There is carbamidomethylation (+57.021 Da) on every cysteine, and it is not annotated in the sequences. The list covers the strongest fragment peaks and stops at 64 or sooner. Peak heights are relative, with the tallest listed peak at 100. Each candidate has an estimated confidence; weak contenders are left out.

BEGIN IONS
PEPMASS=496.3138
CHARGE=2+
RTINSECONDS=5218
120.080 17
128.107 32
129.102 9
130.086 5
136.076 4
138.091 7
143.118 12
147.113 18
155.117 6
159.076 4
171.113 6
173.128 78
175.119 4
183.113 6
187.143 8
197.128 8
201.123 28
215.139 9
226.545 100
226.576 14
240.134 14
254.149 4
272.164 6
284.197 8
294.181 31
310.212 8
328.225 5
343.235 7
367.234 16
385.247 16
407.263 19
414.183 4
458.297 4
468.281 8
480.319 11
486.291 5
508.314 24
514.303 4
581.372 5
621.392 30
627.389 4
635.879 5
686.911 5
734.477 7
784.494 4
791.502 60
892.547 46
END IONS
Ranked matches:
1. VTGILTLFK (confident)
Intensity explained: 63%
Cleavages seen: 8 of 8
From protein: DUF5666 domain-containing protein (CBS1_07550, A0ABX5QT40)
Organism: Fervidobacterium changbaicum
Measured neutral mass: 990.613 Da
Residues the ladder does not order: none
Assigned peaks: 147.113 (y1+), 294.181 (y2+), 407.263 (y3+), 508.314 (y4+), 621.392 (y5+), 734.477 (y6+), 791.502 (y7+), 892.547 (y8+), 201.123 (b2+), 129.102 (y1-H2O+), 130.086 (y1-NH3+), 183.113 (b2-H2O+), 240.134 (b3-H2O+), 173.128 (a2+), 143.118 (internal GI-CO), 159.076 (internal TG), 171.113 (internal GI), 187.143 (internal LT-CO), 197.128 (internal LT-H2O), 215.139 (internal LT), 284.197 (internal GIL), 310.212 (internal ILT-H2O), 328.225 (internal ILT), 120.080 (immonium F)

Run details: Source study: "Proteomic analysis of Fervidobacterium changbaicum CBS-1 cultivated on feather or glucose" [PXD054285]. Sample: Fervidobacterium changbaicum. Recorded for this sample: strain: CBS-1; genome: CP026721. Enzymatic digestion was performed using trypsin. The measurements were made on Orbitrap Exploris 480.